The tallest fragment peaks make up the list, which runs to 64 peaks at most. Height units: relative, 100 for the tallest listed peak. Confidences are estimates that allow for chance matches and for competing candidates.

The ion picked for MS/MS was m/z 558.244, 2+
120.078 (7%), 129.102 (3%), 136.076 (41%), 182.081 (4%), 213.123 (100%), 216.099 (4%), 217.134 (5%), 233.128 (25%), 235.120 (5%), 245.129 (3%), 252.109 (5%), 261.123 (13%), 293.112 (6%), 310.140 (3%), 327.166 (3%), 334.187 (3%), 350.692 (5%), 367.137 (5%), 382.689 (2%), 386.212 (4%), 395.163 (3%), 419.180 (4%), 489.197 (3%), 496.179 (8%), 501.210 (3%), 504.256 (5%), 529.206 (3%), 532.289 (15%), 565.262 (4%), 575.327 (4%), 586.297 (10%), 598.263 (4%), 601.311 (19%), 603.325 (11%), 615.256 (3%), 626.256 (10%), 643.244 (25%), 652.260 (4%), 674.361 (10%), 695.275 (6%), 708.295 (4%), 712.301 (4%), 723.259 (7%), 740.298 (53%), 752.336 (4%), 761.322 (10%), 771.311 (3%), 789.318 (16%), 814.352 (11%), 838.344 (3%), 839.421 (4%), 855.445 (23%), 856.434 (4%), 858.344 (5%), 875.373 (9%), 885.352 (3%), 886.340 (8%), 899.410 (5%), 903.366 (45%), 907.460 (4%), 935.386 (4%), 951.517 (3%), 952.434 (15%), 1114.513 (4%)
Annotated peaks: 213.123 [y2 +PP], 327.166 [y3 +N], 708.295 [y6 +EDH], 261.123 [b2 +YP], 652.260 [b5 +FED], 789.318 [b6 +H], 395.163 [b6 2+], 903.366 [b7 +N], 310.140 [y3-NH3], 419.180 [y7-H2O 2+], 935.386 [y8-NH3], 771.311 [b6-H2O], 885.352 [b7-H2O], 886.340 [b7-NH3], 233.128 [a2], 761.322 [a6], 875.373 [a7], 217.134 [internal-PF-CO], 245.129 [internal-PF], 252.109 [internal-HN], 367.137 [internal-DHN], 489.197 [internal-PFED], 496.179 [internal-EDHN], 529.206 [internal-FEDH], 626.256 [internal-PFEDH], 740.298 [internal-PFEDHN], 120.078 [immonium F], 136.076 [immonium Y]
Matches: {"YPFEDHNPP": "99%"}
PTMs: none
Calculated mass: 1114.4720 Da
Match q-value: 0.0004
Taxon: Homo sapiens
Neutral mass: 1114.473 Da
Residues the ladder does not order: Y1-P2, E4-D5

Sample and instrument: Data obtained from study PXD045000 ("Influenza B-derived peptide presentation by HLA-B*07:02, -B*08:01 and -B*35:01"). The sample derives from Homo sapiens. The experiment did not involve protease digestion of the sample. Mass spectrometer: Q Exactive.